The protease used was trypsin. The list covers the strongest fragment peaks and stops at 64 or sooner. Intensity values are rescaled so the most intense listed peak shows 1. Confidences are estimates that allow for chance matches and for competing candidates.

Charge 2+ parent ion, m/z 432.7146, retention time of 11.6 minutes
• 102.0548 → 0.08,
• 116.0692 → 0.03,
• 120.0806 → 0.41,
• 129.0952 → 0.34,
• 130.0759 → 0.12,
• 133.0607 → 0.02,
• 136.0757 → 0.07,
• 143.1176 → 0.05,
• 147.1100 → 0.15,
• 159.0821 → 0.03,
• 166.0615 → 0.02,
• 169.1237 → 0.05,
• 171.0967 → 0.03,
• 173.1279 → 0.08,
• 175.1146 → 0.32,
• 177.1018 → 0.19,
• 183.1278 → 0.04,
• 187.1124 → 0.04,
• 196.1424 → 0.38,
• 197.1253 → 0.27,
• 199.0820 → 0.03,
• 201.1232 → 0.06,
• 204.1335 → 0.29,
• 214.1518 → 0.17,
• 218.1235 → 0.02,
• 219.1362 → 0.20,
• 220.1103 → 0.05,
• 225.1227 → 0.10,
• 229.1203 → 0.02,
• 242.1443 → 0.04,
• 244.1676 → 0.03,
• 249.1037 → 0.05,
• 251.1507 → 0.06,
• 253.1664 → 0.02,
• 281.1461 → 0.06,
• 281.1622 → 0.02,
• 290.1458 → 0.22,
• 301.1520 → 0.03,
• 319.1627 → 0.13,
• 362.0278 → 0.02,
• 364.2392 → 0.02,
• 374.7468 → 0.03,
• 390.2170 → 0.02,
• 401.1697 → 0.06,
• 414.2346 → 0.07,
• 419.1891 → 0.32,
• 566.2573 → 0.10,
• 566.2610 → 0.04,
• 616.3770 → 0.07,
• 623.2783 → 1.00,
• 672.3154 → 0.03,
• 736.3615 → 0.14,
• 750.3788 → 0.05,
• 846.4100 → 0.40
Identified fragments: 290.1458 = y2 +DR | 419.1891 = y3 +E | 566.2573 = y4 +F | 623.2783 = y5 +G | 736.3615 = y6 +L | 225.1227 = b2-NH3 | 281.1622 = b3-H2O | 102.0548 = Imm-E | 120.0806 = Imm-F
Top candidate: QLGFEDR - very high
Modified residues: none
Formula: C37H57N11O13
Monoisotopic mass: 863.4137 Da
Mass error: +1.1 ppm
Backbone bonds with an ion: 5 of 6
Residues the ladder does not order: D6-R7